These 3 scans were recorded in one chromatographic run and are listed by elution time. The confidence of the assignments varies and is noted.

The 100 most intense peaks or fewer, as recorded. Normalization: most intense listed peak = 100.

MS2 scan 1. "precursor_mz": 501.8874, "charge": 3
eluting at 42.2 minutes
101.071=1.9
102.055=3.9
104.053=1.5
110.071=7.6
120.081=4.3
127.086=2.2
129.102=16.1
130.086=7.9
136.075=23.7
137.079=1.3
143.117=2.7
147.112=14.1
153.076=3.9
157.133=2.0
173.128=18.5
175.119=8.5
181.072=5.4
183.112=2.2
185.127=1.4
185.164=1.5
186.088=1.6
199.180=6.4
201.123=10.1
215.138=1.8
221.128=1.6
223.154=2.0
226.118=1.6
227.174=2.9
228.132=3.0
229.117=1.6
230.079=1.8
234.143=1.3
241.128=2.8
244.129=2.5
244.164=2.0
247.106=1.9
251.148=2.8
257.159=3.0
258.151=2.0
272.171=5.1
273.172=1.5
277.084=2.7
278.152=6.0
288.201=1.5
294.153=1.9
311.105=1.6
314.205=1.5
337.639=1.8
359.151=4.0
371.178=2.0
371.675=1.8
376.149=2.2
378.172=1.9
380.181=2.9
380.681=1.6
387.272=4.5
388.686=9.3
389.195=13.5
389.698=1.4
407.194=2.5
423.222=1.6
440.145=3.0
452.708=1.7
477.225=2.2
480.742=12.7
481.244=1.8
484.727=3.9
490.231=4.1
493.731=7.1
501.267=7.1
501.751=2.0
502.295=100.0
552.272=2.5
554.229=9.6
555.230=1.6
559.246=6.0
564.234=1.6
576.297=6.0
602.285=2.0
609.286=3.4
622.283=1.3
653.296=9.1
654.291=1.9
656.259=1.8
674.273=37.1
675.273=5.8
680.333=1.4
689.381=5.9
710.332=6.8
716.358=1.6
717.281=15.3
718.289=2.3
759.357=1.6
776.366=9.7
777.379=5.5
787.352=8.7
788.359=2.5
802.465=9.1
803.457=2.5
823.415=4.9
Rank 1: TREGN(+0.98)DLYM(+15.99)EMK 98%
Modified residues: deamidation on N5 and oxidation on M9
Mass error: +1.5 ppm
Protein: ATP synthase subunit beta, chloroplastic (atpB, P06284)
Matched peaks:
147.112 y1 +K
278.152 y2 +M
407.194 y3 +E
554.229 y4 +M(+15.99)
359.151 y5^2+ +Y
559.246 b5
674.273 b6 +D
337.639 b6^2+
787.352 b7 +L
129.102 y1-H2O
130.086 y1-NH3
490.231 y4-CH4SO
653.296 y5-CH4SO
241.128 b2-NH3
656.259 b6-H2O
759.357 a7
440.145 internal YM(+15.99)E
102.055 Imm-E
104.053 Imm-M
136.075 Imm-Y
137.079 Imm-Y isotope
555.230 y4 isotope
675.273 b6 isotope
788.359 b7 isotope

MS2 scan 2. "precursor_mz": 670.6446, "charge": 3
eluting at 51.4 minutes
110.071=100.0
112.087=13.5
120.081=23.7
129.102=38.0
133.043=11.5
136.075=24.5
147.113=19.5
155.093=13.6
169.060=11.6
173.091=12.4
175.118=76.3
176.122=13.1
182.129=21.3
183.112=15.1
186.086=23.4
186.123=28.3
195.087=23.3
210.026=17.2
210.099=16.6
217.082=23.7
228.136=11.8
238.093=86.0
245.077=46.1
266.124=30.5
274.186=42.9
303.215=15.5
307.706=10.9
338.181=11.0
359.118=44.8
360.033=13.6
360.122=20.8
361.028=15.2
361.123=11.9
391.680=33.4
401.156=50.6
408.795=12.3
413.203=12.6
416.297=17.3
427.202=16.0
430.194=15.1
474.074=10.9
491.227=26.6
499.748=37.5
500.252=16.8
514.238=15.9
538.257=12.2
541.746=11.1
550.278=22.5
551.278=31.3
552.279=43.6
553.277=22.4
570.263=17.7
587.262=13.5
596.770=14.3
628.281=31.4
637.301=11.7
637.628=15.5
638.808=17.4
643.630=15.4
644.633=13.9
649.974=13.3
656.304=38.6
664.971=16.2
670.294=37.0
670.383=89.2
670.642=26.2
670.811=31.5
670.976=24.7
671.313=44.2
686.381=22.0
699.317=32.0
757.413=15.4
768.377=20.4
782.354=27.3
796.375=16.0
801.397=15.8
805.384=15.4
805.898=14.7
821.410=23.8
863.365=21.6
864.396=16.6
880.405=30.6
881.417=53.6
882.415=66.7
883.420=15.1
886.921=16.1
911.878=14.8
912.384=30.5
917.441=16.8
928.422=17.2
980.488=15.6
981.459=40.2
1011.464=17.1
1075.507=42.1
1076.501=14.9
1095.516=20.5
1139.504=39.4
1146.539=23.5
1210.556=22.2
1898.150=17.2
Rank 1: (+43.01)-GHYLNATAGTC(+57.02)EEM(+15.99)LKR 80%
Matched peaks:
175.118 y1 +R
303.215 y2 +K
416.297 y3 +L
821.410 y6 +EEM(+15.99)
491.227 y7^2+ +C(+57.02)
541.746 y8^2+ +T
1139.504 y9 +G
570.263 y9^2+
1210.556 y10 +A
656.304 y11^2+ +T
805.384 y14^2+ +LNA
886.921 y15^2+ +Y
637.301 y16^3+ +H
238.093 b2 +(+43.01)-GH
401.156 b3 +Y
514.238 b4 +L
628.281 b5 +N
699.317 b6 +A
928.422 b9 +TAG
338.181 y5-NH3^2+
757.413 y6-CH4SO
596.770 y10-H2O^2+
796.375 y14-H2O^2+
782.354 b7-H2O
391.680 b7-H2O^2+
427.202 b8-H2O^2+
1011.464 b10-H2O
210.099 a2
664.971 parent-NH3^3+
670.642 parent^3+
173.091 internal AT
186.086 internal NA
110.071 Imm-H
112.087 Imm-R-NH3
133.043 Imm-C(cam)
136.075 Imm-Y
176.122 y1 isotope
670.976 parent^3+ isotope
671.313 parent^3+ 2nd isotope

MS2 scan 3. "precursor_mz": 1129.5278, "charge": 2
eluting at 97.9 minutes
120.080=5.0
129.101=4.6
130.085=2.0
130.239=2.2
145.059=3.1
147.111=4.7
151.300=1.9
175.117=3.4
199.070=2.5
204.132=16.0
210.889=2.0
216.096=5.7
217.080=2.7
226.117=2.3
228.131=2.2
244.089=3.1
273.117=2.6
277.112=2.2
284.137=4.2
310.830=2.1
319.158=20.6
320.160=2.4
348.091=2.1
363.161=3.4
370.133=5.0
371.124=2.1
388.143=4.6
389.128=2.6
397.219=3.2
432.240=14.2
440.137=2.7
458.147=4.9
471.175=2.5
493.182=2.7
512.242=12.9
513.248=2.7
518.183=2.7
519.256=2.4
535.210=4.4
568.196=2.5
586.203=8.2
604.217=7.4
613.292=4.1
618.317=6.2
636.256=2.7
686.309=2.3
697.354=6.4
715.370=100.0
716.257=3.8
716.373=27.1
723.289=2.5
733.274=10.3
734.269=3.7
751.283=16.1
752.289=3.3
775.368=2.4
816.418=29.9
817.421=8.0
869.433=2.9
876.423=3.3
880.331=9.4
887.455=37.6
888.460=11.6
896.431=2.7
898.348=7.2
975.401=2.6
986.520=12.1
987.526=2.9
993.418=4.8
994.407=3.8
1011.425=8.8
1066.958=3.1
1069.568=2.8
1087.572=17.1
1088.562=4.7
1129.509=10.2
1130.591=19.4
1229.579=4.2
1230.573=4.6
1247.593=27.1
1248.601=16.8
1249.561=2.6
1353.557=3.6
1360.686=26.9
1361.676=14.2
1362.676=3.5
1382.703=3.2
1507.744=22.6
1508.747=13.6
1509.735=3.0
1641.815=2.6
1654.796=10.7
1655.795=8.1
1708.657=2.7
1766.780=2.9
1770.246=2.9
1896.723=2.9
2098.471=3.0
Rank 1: DTN(+0.98)GSQFFLC(+57.02)TVATPWLDGK 90%; alternatively DTNGSQ(+0.98)FFLC(+57.02)TVATPWLDGK 10%
Modified residues: deamidation on N3 and carbamidomethylation on C10
Mass error: +2.2 ppm
Protein: Peptidyl-prolyl cis-trans isomerase (AXG93_3932s1030, A0A176VHH1)
Matched peaks (top candidate):
147.111 y1 +K
204.132 y2 +G
319.158 y3 +D
432.240 y4 +L
618.317 y5 +W
715.370 y6 +P
816.418 y7 +T
887.455 y8 +A
986.520 y9 +V
1087.572 y10 +T
1247.593 y11 +C(+57.02)
1360.686 y12 +L
1507.744 y13 +F
1654.796 y14 +F
217.080 b2 +DT
389.128 b4 +N(+0.98)G
604.217 b6 +SQ
751.283 b7 +F
898.348 b8 +F
1011.425 b9 +L
129.101 y1-H2O
130.085 y1-NH3
697.354 y6-H2O
869.433 y8-H2O
1069.568 y10-H2O
1229.579 y11-H2O
1230.573 y11-NH3
199.070 b2-H2O
458.147 b5-H2O
586.203 b6-H2O
733.274 b7-H2O
880.331 b8-H2O
993.418 b9-H2O
994.407 b9-NH3
1353.557 b12-H2O
723.289 a7
1129.509 parent^2+
145.059 internal GS
216.096 internal SQ
273.117 internal GSQ
284.137 internal PW
363.161 internal SQF
388.143 internal N(+0.98)GSQ
397.219 internal PWL
512.242 internal PWLD
120.080 Imm-F
320.160 y3 isotope
513.248 internal PWLD isotope
716.373 y6 isotope
752.289 b7 isotope
817.421 y7 isotope
888.460 y8 isotope
987.526 y9 isotope
1248.601 y11 isotope
1508.747 y13 isotope
1655.795 y14 isotope

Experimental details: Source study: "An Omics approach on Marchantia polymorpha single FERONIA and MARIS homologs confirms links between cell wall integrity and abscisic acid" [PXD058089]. The material is from Marchantia polymorpha. Experimental condition: run type: fraction series; material: thallus with rhizoids; pooled conditions: Tak-1, Tak-2, Mpfer-1, Mpmri-1; extract: strong cation exchange fractionation; fraction: SCX fraction 7. enzyme=trypsin. Recorded with HCD fragmentation (instrument: Q Exactive Plus).